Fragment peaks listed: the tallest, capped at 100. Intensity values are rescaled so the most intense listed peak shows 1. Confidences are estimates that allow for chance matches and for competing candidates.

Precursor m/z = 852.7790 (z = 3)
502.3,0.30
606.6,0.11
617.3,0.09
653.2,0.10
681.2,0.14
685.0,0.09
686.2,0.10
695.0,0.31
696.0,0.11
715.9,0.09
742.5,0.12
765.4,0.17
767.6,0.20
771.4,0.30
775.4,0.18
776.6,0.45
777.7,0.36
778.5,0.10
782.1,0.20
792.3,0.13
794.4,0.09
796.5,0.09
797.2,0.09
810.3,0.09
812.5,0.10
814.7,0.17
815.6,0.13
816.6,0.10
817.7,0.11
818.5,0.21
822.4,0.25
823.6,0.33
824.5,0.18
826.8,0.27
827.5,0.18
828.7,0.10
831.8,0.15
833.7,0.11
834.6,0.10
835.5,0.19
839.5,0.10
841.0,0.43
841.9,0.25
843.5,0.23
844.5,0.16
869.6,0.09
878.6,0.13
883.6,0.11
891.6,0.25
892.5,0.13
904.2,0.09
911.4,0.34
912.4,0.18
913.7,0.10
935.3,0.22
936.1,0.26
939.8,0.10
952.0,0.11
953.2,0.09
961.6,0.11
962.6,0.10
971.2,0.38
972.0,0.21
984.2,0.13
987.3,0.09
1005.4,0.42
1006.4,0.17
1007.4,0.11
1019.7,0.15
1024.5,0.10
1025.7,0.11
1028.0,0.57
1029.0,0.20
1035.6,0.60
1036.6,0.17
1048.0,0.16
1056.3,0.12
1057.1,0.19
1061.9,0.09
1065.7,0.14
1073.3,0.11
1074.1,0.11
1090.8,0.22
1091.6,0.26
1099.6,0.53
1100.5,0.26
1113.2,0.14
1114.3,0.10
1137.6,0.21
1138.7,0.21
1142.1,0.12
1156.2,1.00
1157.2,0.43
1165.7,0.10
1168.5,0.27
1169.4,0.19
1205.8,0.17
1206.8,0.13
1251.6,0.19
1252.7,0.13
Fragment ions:
ion	m/z
y5	502.3
y6	617.3
y12++	653.2
b12++	695.0
y8	775.4
b13++	776.6
b7	796.5
y15++	823.6
b15++	891.6
b8	911.4
b8 13C	912.4
y10	1005.4
y10 13C	1006.4
b9	1024.5
b18++	1028.0
b20++	1113.2
b10	1137.6
y11	1168.5
y11 13C	1169.4
b22++	1205.8
b11	1251.6
b11 13C	1252.7
Assignment: RTLPSLQDLINHYTESADGLGQK
P(correct): 0.90
Runners-up: -
PTMs: none | Bond coverage: 12 of 22

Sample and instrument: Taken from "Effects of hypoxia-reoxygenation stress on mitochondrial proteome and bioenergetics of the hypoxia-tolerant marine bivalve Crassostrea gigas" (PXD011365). The sample was taken from Magallana gigas. The sample was digested using trypsin. Fragment tolerance: 0.5 m/z.